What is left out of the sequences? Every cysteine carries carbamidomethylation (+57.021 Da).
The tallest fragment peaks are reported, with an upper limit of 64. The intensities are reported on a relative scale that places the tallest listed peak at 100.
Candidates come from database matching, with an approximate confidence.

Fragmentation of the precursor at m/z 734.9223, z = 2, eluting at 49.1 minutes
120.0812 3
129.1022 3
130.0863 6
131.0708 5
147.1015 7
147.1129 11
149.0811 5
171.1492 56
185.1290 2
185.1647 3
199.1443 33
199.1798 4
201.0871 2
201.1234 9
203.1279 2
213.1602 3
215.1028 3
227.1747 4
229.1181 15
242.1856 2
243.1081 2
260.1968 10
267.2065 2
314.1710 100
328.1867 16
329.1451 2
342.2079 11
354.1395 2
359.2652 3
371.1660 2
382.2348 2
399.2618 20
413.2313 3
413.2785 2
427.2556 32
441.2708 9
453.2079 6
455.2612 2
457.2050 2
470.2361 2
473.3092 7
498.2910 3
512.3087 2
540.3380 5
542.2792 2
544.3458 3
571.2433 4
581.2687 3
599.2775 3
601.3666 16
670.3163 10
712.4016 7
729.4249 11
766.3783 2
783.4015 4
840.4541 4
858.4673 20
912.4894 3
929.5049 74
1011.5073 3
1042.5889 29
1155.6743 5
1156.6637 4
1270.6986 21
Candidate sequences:
1. VVDLIAEQGANVIK: 0.99
Mods: none
Formula: C65H113N17O21
Calculated mass: 1467.8297 Da
Error: +0.2 ppm
Share of listed intensity explained: 85%
Backbone bonds with an ion: 12 of 13
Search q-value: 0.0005
Fragment assignments: 147.1129: y1 +K, 260.1968: y2 +I, 359.2652: y3 +V, 473.3092: y4 +N, 544.3458: y5 +A, 601.3666: y6 +G, 729.4249: y7 +Q, 858.4673: y8 +E, 929.5049: y9 +A, 1042.5889: y10 +I, 1155.6743: y11 +L, 1270.6986: y12 +D, 199.1443: b2 +VV, 314.1710: b3 +D, 427.2556: b4 +L, 540.3380: b5 +I, 129.1022: y1-18, 130.0863: y1-17, 242.1856: y2-18, 712.4016: y7-17, 840.4541: y8-18, 171.1492: a2, 399.2618: a4, 185.1290: internal IA, 185.1647: internal VI-28, 199.1798: internal LI-28, 201.0871: internal AE, 201.1234: internal DL-28, 213.1602: internal VI, 215.1028: internal VD, 227.1747: internal LI, 229.1181: internal DL, 243.1081: internal GAN, 328.1867: internal VDL, 329.1451: internal AEQ, 371.1660: internal QGAN, 441.2708: internal VDLI

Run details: enzyme=trypsin. The instrument in this experiment was Q Exactive HF; ions were fragmented by HCD.